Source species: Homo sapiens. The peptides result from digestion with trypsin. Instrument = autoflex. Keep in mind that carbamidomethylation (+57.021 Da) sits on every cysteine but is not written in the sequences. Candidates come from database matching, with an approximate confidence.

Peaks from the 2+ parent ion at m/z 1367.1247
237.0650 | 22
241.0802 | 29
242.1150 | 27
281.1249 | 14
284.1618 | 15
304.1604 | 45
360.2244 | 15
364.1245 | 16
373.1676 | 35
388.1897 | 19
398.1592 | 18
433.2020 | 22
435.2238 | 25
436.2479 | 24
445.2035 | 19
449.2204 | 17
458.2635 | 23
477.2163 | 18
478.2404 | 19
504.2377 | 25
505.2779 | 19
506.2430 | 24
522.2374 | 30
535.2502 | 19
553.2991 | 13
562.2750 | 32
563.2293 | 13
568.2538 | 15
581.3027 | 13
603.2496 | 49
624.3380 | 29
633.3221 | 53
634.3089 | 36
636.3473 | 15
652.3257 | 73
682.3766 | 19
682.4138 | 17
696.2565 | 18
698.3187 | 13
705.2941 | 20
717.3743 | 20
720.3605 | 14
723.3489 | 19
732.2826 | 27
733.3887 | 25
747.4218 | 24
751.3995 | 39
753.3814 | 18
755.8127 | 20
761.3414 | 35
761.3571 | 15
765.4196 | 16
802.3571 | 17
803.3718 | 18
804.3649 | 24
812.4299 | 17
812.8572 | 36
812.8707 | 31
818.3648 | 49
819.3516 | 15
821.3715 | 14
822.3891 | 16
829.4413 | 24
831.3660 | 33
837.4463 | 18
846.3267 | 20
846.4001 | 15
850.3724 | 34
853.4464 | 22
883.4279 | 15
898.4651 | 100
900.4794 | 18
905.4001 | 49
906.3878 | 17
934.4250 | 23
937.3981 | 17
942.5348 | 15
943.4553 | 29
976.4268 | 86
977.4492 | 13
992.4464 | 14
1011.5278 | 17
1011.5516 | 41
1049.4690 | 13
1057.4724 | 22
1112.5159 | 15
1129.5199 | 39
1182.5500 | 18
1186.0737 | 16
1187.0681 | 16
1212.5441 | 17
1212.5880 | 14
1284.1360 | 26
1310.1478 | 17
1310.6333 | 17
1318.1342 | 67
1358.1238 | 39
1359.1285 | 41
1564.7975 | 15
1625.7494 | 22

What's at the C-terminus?
Arginine, written R.

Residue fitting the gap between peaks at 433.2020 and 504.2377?
Peak-to-peak difference 71.0357; matches alanine (A), residue mass 71.0371.

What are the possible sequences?
S[Phospho]PVIGSEVFLPNSNHVASGAGEAEER
P(correct): 98%

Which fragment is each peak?
237.0650 a2+
304.1604 y2+
360.2244 internal VFL
364.1245 b3+
373.1676 internal GSEV
433.2020 y3+
436.2479 b5-H3PO4+
477.2163 b4+
504.2377 y4+
603.2496 b6-H2O+
652.3257 b7-H3PO4+
698.3187 y14-H2O++
732.2826 b7-H2O+
751.3995 b8-H3PO4+
761.3414 y7+
804.3649 y16-NH3++
812.8707 y16++
818.3648 y8+
821.3715 b15-NH3++
831.3660 b8-H2O+
898.4651 b9-H3PO4+
905.4001 y9+
934.4250 y18-NH3++
976.4268 y10+
1011.5516 b10-H3PO4+
1057.4724 y11-H2O+
1212.5441 y12+
1318.1342 prec-H3PO4++
1358.1238 prec-H2O++